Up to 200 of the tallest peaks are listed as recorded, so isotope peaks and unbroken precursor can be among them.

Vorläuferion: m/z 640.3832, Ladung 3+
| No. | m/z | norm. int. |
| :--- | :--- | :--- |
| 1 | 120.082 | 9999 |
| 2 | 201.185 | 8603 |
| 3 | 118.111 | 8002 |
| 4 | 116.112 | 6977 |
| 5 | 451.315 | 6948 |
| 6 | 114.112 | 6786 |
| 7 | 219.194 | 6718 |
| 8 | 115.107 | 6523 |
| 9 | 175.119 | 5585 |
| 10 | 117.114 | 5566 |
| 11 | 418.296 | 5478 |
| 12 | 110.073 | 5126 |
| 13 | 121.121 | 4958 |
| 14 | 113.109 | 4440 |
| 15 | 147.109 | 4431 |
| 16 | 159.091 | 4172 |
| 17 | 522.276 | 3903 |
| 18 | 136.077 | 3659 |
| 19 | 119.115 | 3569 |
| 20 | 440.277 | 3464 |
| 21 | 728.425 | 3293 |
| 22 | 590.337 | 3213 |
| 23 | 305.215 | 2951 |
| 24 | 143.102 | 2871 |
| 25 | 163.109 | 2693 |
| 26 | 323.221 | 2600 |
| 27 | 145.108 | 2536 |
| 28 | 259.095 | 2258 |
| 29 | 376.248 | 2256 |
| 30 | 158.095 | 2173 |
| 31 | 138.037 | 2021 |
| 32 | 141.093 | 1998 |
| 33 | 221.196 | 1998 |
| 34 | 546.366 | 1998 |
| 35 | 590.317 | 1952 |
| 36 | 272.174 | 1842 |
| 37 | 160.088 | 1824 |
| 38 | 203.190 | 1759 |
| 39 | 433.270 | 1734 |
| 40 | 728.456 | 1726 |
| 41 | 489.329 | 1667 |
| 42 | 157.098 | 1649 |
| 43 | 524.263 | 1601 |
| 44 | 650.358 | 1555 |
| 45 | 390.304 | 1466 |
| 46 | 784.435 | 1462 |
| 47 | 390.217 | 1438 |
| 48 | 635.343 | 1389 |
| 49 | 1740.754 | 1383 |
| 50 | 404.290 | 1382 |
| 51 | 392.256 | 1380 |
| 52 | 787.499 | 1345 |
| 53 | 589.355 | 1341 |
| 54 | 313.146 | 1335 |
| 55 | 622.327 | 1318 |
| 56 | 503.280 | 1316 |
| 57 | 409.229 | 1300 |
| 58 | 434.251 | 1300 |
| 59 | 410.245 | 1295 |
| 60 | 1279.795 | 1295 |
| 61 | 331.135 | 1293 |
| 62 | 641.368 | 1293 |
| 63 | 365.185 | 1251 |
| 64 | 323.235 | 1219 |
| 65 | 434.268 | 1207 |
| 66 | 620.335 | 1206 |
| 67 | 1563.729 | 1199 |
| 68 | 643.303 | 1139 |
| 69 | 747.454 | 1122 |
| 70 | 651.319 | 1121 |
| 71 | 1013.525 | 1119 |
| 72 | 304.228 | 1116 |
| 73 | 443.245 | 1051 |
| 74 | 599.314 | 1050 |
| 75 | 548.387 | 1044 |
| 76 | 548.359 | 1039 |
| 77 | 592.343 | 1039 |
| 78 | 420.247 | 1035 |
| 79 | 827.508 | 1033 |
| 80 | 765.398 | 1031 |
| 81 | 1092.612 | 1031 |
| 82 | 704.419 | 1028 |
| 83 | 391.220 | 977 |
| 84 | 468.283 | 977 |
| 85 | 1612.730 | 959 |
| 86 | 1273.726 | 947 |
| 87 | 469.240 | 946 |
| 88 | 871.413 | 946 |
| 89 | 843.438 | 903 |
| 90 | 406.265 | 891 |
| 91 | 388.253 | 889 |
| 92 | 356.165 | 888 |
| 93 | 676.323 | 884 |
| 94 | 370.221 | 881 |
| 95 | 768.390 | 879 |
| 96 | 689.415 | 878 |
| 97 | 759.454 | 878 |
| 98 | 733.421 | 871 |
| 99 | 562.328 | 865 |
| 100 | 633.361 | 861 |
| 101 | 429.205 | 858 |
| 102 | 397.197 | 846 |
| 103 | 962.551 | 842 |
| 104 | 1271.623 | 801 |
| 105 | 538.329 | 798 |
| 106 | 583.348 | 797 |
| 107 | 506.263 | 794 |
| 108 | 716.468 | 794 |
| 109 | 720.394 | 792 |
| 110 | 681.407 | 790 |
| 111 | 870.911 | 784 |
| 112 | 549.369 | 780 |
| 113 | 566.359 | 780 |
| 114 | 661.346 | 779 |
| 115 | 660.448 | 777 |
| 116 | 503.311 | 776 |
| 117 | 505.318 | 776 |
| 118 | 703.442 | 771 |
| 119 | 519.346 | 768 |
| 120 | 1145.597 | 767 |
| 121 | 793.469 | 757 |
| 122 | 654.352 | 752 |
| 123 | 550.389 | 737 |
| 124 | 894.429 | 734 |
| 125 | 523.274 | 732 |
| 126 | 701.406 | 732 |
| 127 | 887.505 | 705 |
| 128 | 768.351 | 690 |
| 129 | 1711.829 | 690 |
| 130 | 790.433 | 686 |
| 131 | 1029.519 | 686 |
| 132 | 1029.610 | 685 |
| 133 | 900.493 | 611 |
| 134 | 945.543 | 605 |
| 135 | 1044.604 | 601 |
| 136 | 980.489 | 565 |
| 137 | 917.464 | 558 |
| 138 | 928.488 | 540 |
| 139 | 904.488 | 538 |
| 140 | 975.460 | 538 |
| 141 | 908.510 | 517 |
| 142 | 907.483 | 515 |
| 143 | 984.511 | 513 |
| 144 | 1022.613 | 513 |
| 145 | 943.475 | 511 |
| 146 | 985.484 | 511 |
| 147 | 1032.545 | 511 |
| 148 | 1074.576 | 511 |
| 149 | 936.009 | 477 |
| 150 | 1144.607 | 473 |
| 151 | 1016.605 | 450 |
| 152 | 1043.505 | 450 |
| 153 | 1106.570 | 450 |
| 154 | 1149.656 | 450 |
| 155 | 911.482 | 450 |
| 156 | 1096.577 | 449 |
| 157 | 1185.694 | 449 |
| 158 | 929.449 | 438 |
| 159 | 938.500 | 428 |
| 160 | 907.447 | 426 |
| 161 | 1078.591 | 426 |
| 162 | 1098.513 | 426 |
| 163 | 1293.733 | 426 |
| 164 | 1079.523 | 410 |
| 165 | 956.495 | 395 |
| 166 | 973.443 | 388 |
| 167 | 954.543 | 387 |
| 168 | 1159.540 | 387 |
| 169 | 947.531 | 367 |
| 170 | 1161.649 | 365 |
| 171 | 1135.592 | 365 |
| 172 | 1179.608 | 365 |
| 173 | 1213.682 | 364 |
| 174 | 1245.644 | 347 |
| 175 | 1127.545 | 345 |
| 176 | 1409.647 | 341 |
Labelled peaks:
451.315 → y1
548.359 → y2
376.248 → b1
489.329 → b2
546.366 → b3
787.499 → b5
1029.610 → b7
1185.694 → b9
622.327 → y8-NH3++
159.091 → immonium W
113.109 → tag reporter
114.112 → tag reporter
115.107 → tag reporter
116.112 → tag reporter
117.114 → tag reporter
118.111 → tag reporter
119.115 → tag reporter
121.121 → tag reporter
Peptide: [+304.2054]-ALGLQQNVGWPK[+304.2054] - 0.90
Elemental formula: C74[13C]14H143N23[15N]2O22
Monoisotopic mass: 1918.1250 Da
Precursor mass error: +1.4 ppm
Intensity explained: 25%

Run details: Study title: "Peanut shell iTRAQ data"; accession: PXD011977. In terms of species, the sample is from Arachis hypogaea. iTRAQ-labelled peptides pooled, fractionated by high-pH (pH 9.8) reversed-phase HPLC on a Prominence system, fractions analysed on a TripleTOF 5600. Sample details: run type: fraction series; material: shell; extract: high-pH reversed-phase peptide fraction; itraq channels: mixed treatment conditions. Digest: trypsin. These spectra were measured on TripleTOF 5600.